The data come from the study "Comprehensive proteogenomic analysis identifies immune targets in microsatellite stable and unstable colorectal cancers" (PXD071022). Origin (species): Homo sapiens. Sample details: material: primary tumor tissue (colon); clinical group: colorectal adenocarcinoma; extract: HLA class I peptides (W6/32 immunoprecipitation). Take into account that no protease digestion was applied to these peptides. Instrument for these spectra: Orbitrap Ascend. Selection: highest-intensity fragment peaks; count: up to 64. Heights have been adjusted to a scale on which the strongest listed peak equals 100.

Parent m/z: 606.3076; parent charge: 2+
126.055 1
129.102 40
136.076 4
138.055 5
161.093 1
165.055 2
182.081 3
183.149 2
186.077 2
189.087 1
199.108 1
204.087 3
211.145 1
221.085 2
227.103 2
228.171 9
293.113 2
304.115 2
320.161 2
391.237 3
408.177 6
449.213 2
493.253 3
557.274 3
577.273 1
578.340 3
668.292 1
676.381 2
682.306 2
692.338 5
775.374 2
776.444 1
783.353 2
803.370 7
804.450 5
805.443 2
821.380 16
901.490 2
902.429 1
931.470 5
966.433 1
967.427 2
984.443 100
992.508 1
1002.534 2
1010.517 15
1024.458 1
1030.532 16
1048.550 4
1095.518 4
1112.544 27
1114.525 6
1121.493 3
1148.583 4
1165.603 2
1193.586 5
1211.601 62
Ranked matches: {"VKYERQPEY": 0.99}
PTMs: none
Elemental formula: C55H82N14O17
Precursor error: +2.0 ppm
Intensity explained: 68%
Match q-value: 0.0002
From protein: Chromodomain-helicase-DNA-binding protein 4 (CHD4, Q14839)
Position in protein: 710-718
Protein's organism: Homo sapiens
Order not shown by the fragments: none
Fragment annotation: immonium Y = 136.076; y(1) = 182.081; internal-PE-CO = 199.108; b(2)-NH3 = 211.145; internal-PE = 227.103; b(2) = 228.171; y(2)-H2O = 293.113; b(3) = 391.237; y(3) = 408.177; internal-YER = 449.213; internal-YERQ = 577.273; b(5) = 676.381; y(5) = 692.338; y(6)-H2O = 803.370; y(6) = 821.380; b(7) = 901.490; y(7)-H2O = 966.433; y(7) = 984.443; a(8) = 1002.534; b(8) = 1030.532; y(8)-NH3 = 1095.518; y(8) = 1112.544; precursor = 1211.601